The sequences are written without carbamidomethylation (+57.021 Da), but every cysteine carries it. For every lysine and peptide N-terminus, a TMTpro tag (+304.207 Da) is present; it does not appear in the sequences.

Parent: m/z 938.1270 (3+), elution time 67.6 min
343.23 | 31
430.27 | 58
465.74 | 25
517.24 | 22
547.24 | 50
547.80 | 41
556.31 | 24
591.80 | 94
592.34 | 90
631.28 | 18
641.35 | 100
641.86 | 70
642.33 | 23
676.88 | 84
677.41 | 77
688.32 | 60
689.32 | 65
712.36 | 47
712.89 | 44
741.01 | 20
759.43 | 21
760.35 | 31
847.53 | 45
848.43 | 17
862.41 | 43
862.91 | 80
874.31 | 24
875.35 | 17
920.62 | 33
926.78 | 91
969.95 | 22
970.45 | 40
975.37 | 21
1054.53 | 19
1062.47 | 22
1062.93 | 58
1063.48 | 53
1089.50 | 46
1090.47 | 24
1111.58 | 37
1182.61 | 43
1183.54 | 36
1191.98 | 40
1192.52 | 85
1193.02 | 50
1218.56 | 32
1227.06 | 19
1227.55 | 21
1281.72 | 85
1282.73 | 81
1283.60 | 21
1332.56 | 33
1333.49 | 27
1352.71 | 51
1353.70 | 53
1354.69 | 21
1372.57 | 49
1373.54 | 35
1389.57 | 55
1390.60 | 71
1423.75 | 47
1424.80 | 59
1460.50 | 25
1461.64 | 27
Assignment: SIADGVTYAVAAGNENTN[+0.9840]AGNSSPAR, moderate, 75%; alternatively SIADGVTYAVAAGNENTNAGN[+0.9840]SSPAR, very low, 15%
The fragments leave the site open.
Source protein: Alkaline serine exoprotease A (KY5_1576, A0A291Q560); Position in protein: 273-298
Matched peaks (first sequence): 343.23 -> y3, 430.27 -> y4, 517.24 -> y5, 556.31 -> b8(2+), 631.28 -> y6, 688.32 -> y7, 741.01 -> b13(2+), 759.43 -> y8, 847.53 -> b6, 848.43 -> b6+i, 862.91 -> b15(2+), 874.31 -> y9, 875.35 -> y9+i, 970.45 -> b17(2+), 975.37 -> y10, 1062.93 -> b19(2+), 1089.50 -> y11, 1090.47 -> y11+i, 1111.58 -> b8, 1182.61 -> b9, 1183.54 -> b9+i, 1192.52 -> b22(2+), 1218.56 -> y12, 1227.06 -> b23-18(2+) or b23-17(2+), 1281.72 -> b10, 1282.73 -> b10+i, 1332.56 -> y13, 1333.49 -> y13+i, 1352.71 -> b11, 1353.70 -> b11+i, 1389.57 -> y14, 1423.75 -> b12, 1460.50 -> y15, 1461.64 -> y15+i

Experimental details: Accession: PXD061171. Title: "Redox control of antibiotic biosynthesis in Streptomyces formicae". The sample was taken from Streptomyces formicae. Sample conditions: material: whole-cell biomass; medium: SFM agar; time: 5 days growth. For digestion, trypsin was used. Instrument used: Orbitrap Eclipse. Fragmentation used: CID. MS2 resolution: low (0.5 m/z tolerance).